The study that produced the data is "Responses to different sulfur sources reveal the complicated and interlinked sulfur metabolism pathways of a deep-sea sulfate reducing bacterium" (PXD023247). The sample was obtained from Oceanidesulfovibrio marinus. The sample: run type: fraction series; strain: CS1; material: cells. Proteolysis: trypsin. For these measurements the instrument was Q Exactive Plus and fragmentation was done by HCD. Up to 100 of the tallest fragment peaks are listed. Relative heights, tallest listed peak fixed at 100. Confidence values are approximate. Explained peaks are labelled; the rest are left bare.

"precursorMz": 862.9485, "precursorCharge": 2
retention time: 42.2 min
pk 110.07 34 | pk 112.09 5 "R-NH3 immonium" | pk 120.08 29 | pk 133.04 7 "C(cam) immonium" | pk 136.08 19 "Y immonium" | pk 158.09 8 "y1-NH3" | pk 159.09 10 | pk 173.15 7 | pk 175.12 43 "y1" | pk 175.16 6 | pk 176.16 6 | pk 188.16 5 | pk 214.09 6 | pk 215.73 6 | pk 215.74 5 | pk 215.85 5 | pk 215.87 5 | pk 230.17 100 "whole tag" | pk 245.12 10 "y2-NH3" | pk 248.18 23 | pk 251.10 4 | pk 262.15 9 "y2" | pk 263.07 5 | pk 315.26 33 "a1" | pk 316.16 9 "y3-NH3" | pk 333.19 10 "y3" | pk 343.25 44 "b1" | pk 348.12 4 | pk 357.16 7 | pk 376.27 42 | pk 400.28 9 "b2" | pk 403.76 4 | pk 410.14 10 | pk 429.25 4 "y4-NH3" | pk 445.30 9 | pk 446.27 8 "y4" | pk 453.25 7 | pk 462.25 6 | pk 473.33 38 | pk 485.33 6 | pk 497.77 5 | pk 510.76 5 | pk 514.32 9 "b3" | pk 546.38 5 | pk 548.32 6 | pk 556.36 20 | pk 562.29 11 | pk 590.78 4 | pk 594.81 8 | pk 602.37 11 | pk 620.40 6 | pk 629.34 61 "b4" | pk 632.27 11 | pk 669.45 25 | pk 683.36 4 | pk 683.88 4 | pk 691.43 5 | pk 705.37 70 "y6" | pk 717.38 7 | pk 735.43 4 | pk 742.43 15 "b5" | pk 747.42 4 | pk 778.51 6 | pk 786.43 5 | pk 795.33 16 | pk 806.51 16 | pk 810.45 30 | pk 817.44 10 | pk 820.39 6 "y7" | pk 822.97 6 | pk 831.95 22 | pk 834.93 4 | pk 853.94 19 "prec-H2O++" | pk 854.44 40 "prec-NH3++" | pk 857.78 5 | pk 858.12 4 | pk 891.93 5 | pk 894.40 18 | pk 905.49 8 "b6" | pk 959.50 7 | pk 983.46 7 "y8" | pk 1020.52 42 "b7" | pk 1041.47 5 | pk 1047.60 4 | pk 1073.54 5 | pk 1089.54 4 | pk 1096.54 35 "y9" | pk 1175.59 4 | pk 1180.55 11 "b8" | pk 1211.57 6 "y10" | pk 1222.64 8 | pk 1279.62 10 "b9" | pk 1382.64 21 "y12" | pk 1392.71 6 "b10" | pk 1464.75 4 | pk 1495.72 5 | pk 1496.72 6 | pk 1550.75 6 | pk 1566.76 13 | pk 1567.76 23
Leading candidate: (+229.16)-IGNDLYDC(+57.02)VLASR 0.99
Mods: a TMT 6/10/11-plex tag on the N-terminus and carbamidomethylation on C8
Formula: C71[13C]4H122N19[15N]O24S
Calculated monoisotopic mass: 1723.8766 Da
Error: +3.4 ppm
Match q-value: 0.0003
Observed mass: 1723.882 Da
Peptide ends: one end was not made by the enzyme
Order taken from the database: none